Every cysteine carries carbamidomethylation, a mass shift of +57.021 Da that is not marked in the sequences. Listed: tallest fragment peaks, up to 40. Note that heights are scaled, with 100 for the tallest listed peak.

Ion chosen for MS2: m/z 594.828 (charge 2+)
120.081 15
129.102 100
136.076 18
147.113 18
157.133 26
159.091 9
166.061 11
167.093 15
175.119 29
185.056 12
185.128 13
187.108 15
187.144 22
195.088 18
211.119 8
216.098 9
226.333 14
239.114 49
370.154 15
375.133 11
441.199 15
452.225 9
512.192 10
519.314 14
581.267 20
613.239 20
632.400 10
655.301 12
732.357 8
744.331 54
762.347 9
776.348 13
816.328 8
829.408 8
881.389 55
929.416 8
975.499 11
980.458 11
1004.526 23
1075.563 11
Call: LADEQLSSVVK (high)
Calculated mass: 1187.6398 Da
Bonds covered: 5 of 10
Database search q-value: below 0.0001
Peak annotations:
- 129.102: y1-H2O
- 147.113: y1
- 157.133: a2
- 185.128: b2
- 519.314: y5
- 632.400: y6
- 1004.526: y9
- 1075.563: y10
Looks chimeric with: THMQDLKDVTNNVHYENYR (4+, m/z 595.03): y1 175.119, b2 239.114, b3 370.154, y3 452.225, y4 581.267, b5 613.239, y5 744.331, y6 881.389, y7 980.458

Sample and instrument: Organism(s): Rattus norvegicus. Recorded for this sample: strain: Brown Norway; material: visual cortex; treatment: orchiectomy. Proteolysis: trypsin. Measurements were performed with Orbitrap Exploris 480 as the instrument.